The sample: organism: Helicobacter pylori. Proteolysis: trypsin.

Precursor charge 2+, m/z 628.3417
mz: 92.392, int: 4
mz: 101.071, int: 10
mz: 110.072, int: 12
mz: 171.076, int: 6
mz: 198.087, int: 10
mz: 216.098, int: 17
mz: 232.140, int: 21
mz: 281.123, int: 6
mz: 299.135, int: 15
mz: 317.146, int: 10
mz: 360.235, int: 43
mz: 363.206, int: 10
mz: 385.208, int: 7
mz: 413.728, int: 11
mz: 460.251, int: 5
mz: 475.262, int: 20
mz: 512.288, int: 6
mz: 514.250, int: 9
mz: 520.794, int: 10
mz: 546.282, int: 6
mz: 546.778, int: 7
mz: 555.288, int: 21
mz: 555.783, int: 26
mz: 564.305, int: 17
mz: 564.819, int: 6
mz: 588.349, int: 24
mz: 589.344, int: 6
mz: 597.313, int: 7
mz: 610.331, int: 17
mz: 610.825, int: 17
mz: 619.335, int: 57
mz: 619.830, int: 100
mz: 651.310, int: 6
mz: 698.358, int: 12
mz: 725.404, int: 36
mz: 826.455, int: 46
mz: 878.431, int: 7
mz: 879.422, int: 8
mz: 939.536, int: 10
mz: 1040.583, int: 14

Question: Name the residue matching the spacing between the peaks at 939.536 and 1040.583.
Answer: The two peaks differ by 101.047; this matches threonine (T), residue mass 101.048.

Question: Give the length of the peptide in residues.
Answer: 11 amino acid residues.

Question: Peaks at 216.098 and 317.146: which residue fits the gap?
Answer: The separation is 101.048, consistent with threonine (T) at residue mass 101.048.

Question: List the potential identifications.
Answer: {"QSTITHIDGRK": "near certain"}

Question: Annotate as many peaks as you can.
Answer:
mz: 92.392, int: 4 [none]
mz: 101.071, int: 10 [a1]
mz: 110.072, int: 12 [imm H]
mz: 171.076, int: 6 [none]
mz: 198.087, int: 10 [b2-H2O]
mz: 216.098, int: 17 [b2]
mz: 232.140, int: 21 [none]
mz: 281.123, int: 6 [none]
mz: 299.135, int: 15 [b3-H2O]
mz: 317.146, int: 10 [b3]
mz: 360.235, int: 43 [y3]
mz: 363.206, int: 10 [y6^2+]
mz: 385.208, int: 7 [none]
mz: 413.728, int: 11 [y7^2+]
mz: 460.251, int: 5 [none]
mz: 475.262, int: 20 [y4]
mz: 512.288, int: 6 [none]
mz: 514.250, int: 9 [b5-NH3]
mz: 520.794, int: 10 [y9^2+]
mz: 546.282, int: 6 [b10-H2O^2+]
mz: 546.778, int: 7 [b10-NH3^2+]
mz: 555.288, int: 21 [b10^2+]
mz: 555.783, int: 26 [none]
mz: 564.305, int: 17 [y10^2+]
mz: 564.819, int: 6 [none]
mz: 588.349, int: 24 [y5]
mz: 589.344, int: 6 [none]
mz: 597.313, int: 7 [none]
mz: 610.331, int: 17 [none]
mz: 610.825, int: 17 [none]
mz: 619.335, int: 57 [precursor-H2O^2+]
mz: 619.830, int: 100 [precursor-NH3^2+]
mz: 651.310, int: 6 [b6-NH3]
mz: 698.358, int: 12 [none]
mz: 725.404, int: 36 [y6]
mz: 826.455, int: 46 [y7]
mz: 878.431, int: 7 [b8-H2O]
mz: 879.422, int: 8 [b8-NH3]
mz: 939.536, int: 10 [y8]
mz: 1040.583, int: 14 [y9]

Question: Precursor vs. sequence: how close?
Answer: Since the calculated m/z is 628.3413, the error works out to +0.6 ppm.

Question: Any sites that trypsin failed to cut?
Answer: missed=1; after R10.

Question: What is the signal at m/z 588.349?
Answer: Ion: y5. m/z: 588.349. Corresponds to the last 5 residues (IDGRK), charge 1+.

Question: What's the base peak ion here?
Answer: The ion at m/z 619.830 is precursor-NH3^2+, corresponding to the whole peptide after loss of ammonia.